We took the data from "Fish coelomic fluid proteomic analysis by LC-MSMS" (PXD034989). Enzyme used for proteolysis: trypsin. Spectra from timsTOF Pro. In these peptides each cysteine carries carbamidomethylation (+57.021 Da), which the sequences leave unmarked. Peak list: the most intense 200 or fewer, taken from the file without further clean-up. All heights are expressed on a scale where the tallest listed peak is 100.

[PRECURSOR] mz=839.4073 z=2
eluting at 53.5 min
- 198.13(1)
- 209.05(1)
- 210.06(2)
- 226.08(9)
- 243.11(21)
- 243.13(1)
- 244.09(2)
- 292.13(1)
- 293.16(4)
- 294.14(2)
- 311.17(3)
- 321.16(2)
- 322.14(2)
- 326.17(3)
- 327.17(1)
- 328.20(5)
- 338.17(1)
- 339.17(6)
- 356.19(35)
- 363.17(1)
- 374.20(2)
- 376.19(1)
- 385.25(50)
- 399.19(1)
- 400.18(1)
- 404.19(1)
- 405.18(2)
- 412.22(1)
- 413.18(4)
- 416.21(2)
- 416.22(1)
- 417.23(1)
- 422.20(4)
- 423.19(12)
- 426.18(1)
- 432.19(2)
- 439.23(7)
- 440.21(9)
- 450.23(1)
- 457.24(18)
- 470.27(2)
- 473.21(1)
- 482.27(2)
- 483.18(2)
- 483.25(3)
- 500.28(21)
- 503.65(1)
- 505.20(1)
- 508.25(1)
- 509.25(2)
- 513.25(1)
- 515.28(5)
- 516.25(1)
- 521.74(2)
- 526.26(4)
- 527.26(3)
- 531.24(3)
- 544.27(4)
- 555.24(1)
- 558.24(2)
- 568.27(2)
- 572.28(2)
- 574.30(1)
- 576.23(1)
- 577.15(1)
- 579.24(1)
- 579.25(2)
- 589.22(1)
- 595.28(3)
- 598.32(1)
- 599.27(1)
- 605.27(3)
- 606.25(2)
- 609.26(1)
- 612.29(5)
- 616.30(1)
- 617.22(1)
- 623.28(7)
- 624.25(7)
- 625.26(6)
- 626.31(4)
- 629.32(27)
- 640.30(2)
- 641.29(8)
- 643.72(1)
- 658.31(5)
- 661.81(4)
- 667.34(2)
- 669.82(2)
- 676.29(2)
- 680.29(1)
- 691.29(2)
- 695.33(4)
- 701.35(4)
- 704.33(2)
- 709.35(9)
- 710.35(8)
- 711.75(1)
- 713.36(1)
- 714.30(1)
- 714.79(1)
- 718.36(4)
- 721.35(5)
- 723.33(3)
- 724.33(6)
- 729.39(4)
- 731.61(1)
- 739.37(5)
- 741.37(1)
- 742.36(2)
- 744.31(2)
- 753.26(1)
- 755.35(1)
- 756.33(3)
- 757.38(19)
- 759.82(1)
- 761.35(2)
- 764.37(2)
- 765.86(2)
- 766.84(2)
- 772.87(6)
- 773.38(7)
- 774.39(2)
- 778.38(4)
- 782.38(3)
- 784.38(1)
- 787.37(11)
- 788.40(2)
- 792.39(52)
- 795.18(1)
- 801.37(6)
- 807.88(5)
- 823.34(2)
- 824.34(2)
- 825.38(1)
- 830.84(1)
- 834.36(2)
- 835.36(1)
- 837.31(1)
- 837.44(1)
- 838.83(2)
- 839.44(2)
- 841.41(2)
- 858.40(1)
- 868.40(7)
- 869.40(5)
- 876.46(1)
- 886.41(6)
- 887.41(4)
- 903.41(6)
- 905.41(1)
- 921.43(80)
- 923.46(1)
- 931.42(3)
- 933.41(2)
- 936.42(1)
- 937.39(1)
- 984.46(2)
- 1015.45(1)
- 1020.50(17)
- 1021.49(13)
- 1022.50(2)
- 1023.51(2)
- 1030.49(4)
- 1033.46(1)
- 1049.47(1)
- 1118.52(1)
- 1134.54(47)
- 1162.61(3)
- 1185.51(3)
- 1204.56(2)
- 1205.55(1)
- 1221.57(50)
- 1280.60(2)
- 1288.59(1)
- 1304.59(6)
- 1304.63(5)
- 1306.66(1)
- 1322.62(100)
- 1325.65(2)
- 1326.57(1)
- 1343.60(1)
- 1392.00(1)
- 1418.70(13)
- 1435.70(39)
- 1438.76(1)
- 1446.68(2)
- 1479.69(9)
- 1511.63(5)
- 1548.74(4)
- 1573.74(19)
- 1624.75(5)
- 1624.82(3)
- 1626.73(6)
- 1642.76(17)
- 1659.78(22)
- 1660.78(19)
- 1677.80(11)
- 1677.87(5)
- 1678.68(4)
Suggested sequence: NQITSNVEYEDPLR
Match probability: 99%
Alternative assignments: -
Elemental formula: C71H112N20O27; Monoisotopic mass: 1676.8006 Da; Neutral mass: 1676.800 Da
Peak annotations:
* 1322.62 = y11
* 921.43 = y7
* 792.39 = y6
* 1221.57 = y10
* 385.25 = y3
* 1134.54 = y9
* 1435.70 = y12
* 356.19 = b3
* 629.32 = y5
* 500.28 = y4
* 243.11 = b2
* 757.38 = b7
* 457.24 = b4
* 1020.50 = y8
* 1021.49 = a9
* 1677.80 = p
* 709.35 = y12-H2O++
* 440.21 = b4-NH3
* 226.08 = b2-NH3
* 641.29 = b6-NH3
* 439.23 = b4-H2O
* 773.38 = y13-H2O++
* 903.41 = y7-H2O
* 339.17 = b3-NH3
* 1304.59 = y11-H2O
* 886.41 = b8
* 658.31 = b6
* 612.29 = y5-NH3
* 739.37 = b7-H2O
* 328.20 = a3
* 544.27 = b5
* 661.81 = y11++
* 887.41 = b8 13C
* 526.26 = b5-H2O
* 718.36 = y12++
* 729.39 = a7
* 483.25 = y4-NH3
* 326.17 = int. DPL
* 782.38 = y13++
* 416.21 = int. ITSN
* 482.27 = y4-H2O
* 640.30 = b6-H2O
* 1023.51 = a9 13C2
* 1204.56 = y10-NH3
* 1022.50 = a9 13C
* 327.17 = int. DPL 13C
* 1205.55 = y10-NH3 13C
* 1049.47 = b9